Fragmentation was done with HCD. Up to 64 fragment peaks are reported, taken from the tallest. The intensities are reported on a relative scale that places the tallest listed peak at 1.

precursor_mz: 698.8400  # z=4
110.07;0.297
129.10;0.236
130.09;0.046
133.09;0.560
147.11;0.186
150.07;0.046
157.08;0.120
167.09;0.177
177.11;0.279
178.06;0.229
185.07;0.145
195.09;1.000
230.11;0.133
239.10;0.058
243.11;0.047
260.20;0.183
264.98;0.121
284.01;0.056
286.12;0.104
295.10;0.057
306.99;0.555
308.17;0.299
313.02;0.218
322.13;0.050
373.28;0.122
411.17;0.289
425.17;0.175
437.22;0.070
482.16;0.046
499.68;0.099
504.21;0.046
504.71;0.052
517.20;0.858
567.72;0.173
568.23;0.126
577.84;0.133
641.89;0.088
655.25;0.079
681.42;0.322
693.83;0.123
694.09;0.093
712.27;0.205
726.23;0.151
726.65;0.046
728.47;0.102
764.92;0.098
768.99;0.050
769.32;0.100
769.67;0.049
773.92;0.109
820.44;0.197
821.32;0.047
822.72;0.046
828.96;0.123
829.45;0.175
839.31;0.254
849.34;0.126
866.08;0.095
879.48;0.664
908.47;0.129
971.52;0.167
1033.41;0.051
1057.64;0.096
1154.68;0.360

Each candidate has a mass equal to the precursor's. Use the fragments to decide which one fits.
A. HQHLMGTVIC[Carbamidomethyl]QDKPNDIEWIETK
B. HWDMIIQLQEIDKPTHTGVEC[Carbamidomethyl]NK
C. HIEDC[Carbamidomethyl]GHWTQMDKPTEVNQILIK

(C)

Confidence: very strong
Fragment matches:
y1	147.11
y2	260.20
y3	373.28
y6	728.47
y9	1057.64
y10	1154.68
y10²⁺	577.84
y11²⁺	641.89
y13²⁺	764.92
y14²⁺	828.96
y15²⁺	879.48
b5	655.25
b6	712.27
b7	849.34
b7²⁺	425.17
b19³⁺	769.67
y1-H2O	129.10
y1-NH3	130.09
y14-NH3²⁺	820.44
immonium H	110.07
y14²⁺ iso1	829.45